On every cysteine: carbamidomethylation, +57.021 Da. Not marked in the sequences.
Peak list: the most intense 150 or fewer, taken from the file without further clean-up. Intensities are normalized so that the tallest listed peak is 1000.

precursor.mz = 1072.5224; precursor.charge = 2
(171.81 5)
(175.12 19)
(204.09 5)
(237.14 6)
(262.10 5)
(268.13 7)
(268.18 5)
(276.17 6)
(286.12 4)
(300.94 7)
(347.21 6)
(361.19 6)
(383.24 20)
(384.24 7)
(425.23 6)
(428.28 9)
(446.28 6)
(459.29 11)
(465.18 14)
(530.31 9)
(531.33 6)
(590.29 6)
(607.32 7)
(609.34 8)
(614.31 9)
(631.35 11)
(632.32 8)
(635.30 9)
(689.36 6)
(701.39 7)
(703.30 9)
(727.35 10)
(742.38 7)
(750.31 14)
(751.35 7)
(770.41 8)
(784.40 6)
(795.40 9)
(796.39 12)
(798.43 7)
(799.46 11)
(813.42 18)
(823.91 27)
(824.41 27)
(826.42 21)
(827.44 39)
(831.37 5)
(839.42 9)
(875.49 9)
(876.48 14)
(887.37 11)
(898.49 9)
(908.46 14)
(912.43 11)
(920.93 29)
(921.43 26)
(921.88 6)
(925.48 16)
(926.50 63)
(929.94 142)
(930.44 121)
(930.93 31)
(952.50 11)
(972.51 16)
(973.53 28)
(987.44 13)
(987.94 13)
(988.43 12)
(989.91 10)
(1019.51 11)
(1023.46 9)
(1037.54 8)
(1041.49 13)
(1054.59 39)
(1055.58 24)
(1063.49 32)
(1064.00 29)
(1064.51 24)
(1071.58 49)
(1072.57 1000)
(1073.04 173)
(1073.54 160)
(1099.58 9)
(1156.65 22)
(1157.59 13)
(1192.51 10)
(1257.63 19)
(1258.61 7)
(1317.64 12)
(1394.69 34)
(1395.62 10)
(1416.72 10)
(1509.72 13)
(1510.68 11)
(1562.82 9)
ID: VADPDHDHTGFLTEYVATR [confident]
Formula: C94H138N26O32 | Calculated mass: 2142.9970 Da | Cleavages seen: 15 of 18 | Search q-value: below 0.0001 | Measured neutral mass: 2143.030 Da | Residues the ladder does not order: V1-A2, P4-D5, T13-E14
Labelled peaks:
y1 175.12
b3-H2O 268.13
y2 276.17
y3 347.21
y4 446.28
y5 609.34
b7 750.31
y14²⁺ 823.91
y14²⁺ M+1 824.41
y7 839.42
b8 887.37
y16-H2O²⁺ 920.93
y16-H2O²⁺ M+1 921.43
y16²⁺ 929.94
y16²⁺ M+1 930.44
y8 952.50
y17²⁺ 987.44
y17²⁺ M+1 987.94
b9 988.43
prec-H2O²⁺ 1063.49
y9 1099.58
b11 1192.51
y11 1257.63
y12 1394.69
y13 1509.72

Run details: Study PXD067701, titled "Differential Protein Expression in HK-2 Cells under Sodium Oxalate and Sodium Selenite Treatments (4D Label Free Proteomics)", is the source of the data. Sample source (organism): Homo sapiens. Urea lysis, FASP trypsin digestion; nanoLC (EASY nLC 1200, 30 cm C18, 150 min gradient) on Q Exactive HF-X, data-dependent acquisition, HCD top 60. Sample conditions: strain: HK-2; material: cells. The digestion used trypsin. Method used for fragmentation: HCD.